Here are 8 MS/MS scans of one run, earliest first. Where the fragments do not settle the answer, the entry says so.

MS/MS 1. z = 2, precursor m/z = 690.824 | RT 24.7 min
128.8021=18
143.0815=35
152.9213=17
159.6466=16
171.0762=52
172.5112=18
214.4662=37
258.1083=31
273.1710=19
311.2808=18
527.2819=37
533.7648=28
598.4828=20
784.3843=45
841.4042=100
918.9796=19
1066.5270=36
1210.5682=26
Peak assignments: 841.40 (y9) | 171.08 (b2) | 784.38 (y8) | 527.28 (y5) | 143.08 (a2) | 258.11 (b3) | 533.76 (y11^2) | 1210.57 (y13)
Call: GP[Oxidation]SGPQGP[Oxidation]SGP[Oxidation]P[Oxidation]GPK, probability 20% / GP[Oxidation]SGPQGP[Oxidation]SGPP[Oxidation]GP[Oxidation]K, probability 20%
The peaks do not settle the modification site.

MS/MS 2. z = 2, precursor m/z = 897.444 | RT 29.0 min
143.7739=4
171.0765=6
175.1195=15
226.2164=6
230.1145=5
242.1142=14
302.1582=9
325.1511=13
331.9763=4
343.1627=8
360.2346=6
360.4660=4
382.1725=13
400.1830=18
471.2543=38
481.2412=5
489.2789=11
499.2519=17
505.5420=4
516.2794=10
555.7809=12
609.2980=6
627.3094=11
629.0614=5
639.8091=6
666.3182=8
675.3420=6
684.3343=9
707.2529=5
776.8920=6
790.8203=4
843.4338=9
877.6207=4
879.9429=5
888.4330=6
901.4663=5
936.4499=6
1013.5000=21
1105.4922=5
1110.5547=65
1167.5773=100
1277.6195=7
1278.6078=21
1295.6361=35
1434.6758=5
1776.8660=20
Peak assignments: 1167.58 (y12-18) | 1110.55 (y11-18) | 1295.64 (y13-18) | 1013.50 (y10-18) | 175.12 (y1) | 242.11 (internal PGS) | 555.78 (y11-18^2) | 489.28 (y4) | 666.32 (b8) | 343.16 (internal PGST) | 888.43 (parent-18^2) | 609.30 (b7) | 481.24 (b6) | 230.11 (b3)
Call: TGAPGPQGPPGSTQ[Deamidated]AKGER, probability 60%

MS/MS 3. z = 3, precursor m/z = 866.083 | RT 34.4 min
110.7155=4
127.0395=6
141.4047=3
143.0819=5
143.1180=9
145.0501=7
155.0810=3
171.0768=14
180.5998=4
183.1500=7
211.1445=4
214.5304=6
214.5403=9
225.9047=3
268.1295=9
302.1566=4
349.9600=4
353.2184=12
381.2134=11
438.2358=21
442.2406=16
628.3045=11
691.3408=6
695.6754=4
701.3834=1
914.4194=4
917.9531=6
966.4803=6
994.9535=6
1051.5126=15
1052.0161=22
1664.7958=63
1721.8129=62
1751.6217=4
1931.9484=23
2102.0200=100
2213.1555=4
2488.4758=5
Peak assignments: none made
Call: unknown

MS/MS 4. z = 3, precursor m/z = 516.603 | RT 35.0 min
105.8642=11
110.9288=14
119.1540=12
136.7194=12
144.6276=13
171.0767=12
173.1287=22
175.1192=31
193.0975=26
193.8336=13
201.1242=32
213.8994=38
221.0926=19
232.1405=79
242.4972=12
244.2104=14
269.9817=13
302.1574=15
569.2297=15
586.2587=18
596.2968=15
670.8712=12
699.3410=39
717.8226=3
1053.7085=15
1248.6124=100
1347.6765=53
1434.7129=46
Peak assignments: 1248.61 (y11) | 232.14 (y2) | 1347.68 (y12) | 1434.71 (y13) | 201.12 (b2) | 175.12 (y1) | 173.13 (a2) | 596.30 (y10^2)
Call: LSVGSVYRPNQN[Deamidated]GR, probability 60%

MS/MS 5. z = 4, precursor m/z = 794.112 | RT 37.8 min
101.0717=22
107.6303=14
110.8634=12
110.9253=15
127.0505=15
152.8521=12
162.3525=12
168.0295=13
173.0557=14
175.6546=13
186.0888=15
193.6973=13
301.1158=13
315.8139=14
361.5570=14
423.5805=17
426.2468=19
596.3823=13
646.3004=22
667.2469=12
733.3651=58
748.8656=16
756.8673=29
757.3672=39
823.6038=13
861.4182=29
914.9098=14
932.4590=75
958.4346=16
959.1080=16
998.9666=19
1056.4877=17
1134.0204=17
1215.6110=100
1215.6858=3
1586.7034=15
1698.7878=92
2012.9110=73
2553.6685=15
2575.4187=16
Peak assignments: none made
Call: unknown

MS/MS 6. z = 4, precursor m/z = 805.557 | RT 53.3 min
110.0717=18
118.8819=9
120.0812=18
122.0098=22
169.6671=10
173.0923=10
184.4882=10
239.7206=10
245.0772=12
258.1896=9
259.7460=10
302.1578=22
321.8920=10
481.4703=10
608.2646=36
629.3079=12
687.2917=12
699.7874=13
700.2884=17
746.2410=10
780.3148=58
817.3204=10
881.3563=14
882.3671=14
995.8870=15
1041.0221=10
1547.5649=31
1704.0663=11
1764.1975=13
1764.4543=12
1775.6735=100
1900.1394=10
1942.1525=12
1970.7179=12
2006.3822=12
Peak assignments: 1775.67 (b15) | 780.31 (y7) | 608.26 (y5) | 1547.56 (b13) | 122.01 (a1) | 120.08 (imm F) | 110.07 (imm H) | 700.29 (b12^2 iso1) | 882.37 (y8 iso1) | 881.36 (y8) | 699.79 (b12^2) | 245.08 (internal DE) | 173.09 (internal AT)
Call: C[Methylthio]NHGFILSHNNDC[Methylthio]IDVDEC[Methylthio]ATGN[Deamidated]GNLC[Methylthio]R, probability 55%

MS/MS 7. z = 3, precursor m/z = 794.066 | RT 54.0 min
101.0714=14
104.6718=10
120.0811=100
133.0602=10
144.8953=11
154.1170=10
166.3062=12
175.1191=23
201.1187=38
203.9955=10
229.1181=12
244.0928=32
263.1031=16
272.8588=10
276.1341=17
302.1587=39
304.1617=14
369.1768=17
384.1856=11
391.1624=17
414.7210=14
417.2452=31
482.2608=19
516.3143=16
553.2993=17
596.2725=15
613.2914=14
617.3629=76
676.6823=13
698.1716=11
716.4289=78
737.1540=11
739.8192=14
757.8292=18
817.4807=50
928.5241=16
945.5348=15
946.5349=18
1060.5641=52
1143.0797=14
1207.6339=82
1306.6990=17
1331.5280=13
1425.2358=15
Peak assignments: 120.08 (imm F) | 1207.63 (y10) | 716.43 (y6) | 617.36 (y5) | 1060.56 (y9) | 817.48 (y7) | 244.09 (internal QD) | 417.25 (y3) | 175.12 (y1) | 391.16 (internal FQD) | 1306.70 (y11) | 276.13 (internal FQ) | 263.10 (internal FN[Deamidated]) | 516.31 (y4) | 596.27 (b6-17) | 945.53 (y8) | 101.07 (imm Q) | 613.29 (b6) | 304.16 (y2) | 229.12 (b2)
Call: DLNGNVFQDAVFN[Deamidated]QTVTVIER, probability 95%
Modified residues: deamidation on N13
Calculated monoisotopic mass: 2379.1707 Da
Intensity explained: 65%
Protein's organism: Mus musculus

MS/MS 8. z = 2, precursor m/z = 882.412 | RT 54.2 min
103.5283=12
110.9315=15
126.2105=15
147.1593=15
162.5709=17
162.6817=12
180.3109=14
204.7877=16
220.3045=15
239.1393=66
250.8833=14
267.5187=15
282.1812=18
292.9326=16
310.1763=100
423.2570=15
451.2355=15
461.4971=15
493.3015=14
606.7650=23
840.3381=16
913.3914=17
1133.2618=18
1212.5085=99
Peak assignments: 310.18 (b3) | 1212.51 (y10) | 239.14 (b2) | 606.77 (y10^2) | 282.18 (a3) | 913.39 (y7) | 423.26 (b4)
Call: [Formyl]-LPAIEPSDQGQYLC[Methylthio]R, probability 40%

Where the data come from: The sample was obtained from Mus musculus. ECM proteins solubilised in urea/SDS, reduced (TCEP), alkylated (MMTS), deglycosylated (PNGaseF), S-Trap trypsin digestion, C18 desalting; nano-LC C18 70 min gradient, Q Exactive HF-X data-dependent MS2, label-free quantification, repeated injections. The peptides result from digestion with trypsin. The peptides were measured on Q Exactive HF-X.